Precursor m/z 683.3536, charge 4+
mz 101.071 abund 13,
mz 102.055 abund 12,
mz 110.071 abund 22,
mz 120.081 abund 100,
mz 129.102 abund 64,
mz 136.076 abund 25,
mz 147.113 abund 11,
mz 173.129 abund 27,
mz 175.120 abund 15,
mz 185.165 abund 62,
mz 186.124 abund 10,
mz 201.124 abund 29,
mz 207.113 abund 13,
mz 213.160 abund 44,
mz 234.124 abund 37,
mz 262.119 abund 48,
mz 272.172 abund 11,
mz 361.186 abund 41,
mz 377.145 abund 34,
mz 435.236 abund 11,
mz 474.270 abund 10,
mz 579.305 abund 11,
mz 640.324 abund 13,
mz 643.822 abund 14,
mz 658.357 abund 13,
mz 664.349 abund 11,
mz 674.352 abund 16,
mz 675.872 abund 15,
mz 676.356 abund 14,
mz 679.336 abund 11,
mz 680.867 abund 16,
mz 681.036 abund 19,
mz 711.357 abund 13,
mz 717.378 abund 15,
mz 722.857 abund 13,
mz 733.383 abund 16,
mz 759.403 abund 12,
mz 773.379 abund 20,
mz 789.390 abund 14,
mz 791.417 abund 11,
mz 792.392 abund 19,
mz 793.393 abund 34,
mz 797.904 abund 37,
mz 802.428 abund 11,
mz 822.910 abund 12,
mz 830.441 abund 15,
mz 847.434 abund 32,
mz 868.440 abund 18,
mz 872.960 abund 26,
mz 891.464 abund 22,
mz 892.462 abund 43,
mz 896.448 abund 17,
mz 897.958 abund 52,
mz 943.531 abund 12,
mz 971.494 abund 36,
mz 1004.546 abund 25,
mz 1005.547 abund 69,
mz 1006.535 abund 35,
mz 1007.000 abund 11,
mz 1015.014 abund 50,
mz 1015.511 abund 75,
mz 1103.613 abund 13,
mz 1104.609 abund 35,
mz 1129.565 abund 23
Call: VLFNDLSFTVEDGERIALAGHNGAGK
P(correct): 90%
Other candidates: none in contention
Mods: none | Chemical formula: C120H188N34O39 | Share of listed intensity explained: 44% | Bonds covered: 12 of 25 | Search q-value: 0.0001 | Protein: ABC transporter related (Amuc_1027, B2UQW8) | Location: 16-41 | Measured neutral mass: 2729.385 Da | Residues whose order the peaks leave open: V1-L2, F3-N4, D5-L6, G13-L18, G20-G25
What each peak is: {"102.055": "Imm-E", "110.071": "Imm-H", "120.081": "Imm-F", "129.102": "y1-H2O", "147.113": "y1", "185.165": "a2", "186.124": "y2-H2O", "213.160": "b2", "377.145": "internal-FND", "474.270": "b4", "640.324": "y7", "675.872": "y14²⁺", "711.357": "y8", "733.383": "y15²⁺", "789.390": "y16-NH3²⁺", "797.904": "y16²⁺", "847.434": "y17²⁺", "897.958": "y18²⁺", "971.494": "y19²⁺", "1015.014": "y20²⁺", "1015.511": "y20²⁺ 13C"}
Likely also present: NFVLVELDYPR/2 at m/z 682.87, with y1 175.120, b2 262.119, y2 272.172, b3 361.186, y3 435.236, y6 792.392, y7 891.464, y8 1004.546, y9 1103.613

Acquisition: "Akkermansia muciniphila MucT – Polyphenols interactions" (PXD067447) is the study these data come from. The specimen is from Akkermansia muciniphila ATCC BAA-835. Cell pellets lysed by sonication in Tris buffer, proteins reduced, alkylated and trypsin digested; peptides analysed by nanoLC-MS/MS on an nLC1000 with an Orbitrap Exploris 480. Enzyme used for proteolysis: trypsin. Spectra were recorded on Orbitrap Exploris 480 using HCD fragmentation.